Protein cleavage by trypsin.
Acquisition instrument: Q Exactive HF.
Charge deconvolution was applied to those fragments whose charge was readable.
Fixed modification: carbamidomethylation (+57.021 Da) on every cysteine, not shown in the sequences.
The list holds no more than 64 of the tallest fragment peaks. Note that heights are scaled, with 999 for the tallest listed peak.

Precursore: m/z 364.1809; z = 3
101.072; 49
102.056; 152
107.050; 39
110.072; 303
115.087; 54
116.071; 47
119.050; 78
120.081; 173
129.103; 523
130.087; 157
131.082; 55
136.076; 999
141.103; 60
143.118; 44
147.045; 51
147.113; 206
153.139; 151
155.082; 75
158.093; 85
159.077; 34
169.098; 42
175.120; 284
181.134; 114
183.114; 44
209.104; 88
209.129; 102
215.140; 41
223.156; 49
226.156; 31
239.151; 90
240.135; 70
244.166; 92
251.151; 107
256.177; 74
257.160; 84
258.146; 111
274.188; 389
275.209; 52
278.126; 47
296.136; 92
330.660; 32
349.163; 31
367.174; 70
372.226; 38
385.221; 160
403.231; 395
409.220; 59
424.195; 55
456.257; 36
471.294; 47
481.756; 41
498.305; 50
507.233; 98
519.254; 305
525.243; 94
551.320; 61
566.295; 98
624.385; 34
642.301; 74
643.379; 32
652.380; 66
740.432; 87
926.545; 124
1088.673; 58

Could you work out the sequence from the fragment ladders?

The 3+ precursor at m/z 364.1809 corresponds to a neutral mass of 1089.521 Da.

Take water plus a proton (19.018) as the start and read the y series from the C-terminus:
y1 175.120: +156.102 = R
y2 274.188: +99.068 = V
y3 403.231: +129.043 = E
y4 566.295: +163.064 = Y
End of the y ladder to MH+: 524.23 = unidentified residues

Start at 1.007 (a proton) and follow the b series from the N-terminus:
b2 159.077: +158.070 = a gap that may be A + S, or G + T (this step gives no order)
b3 296.136: +137.059 = H
b4 367.174: +71.038 = A
b5 424.195: +57.021 = G
b6 525.243: +101.048 = T

From these steps alone: (158.070 Da)HAGTYEVR.

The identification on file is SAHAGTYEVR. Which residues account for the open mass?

The gap of 158.070 is SA, calculated 158.069.
Its calculated mass is 1089.520 Da, and the precursor gives 1089.521.

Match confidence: 99%
Labelled peaks: 102.06 (immonium E) | 110.07 (immonium H) | 131.08 (a2) | 136.08 (immonium Y) | 158.09 (y1-17) | 159.08 (b2) | 175.12 (y1) | 209.10 (int AH) | 256.18 (y2-18) | 257.16 (y2-17) | 274.19 (y2) | 278.13 (b3-18) | 296.14 (b3) | 349.16 (b4-18) | 367.17 (b4) | 385.22 (y3-18) | 403.23 (y3) | 424.20 (b5) | 507.23 (b6-18) | 525.24 (b6) | 566.30 (y4)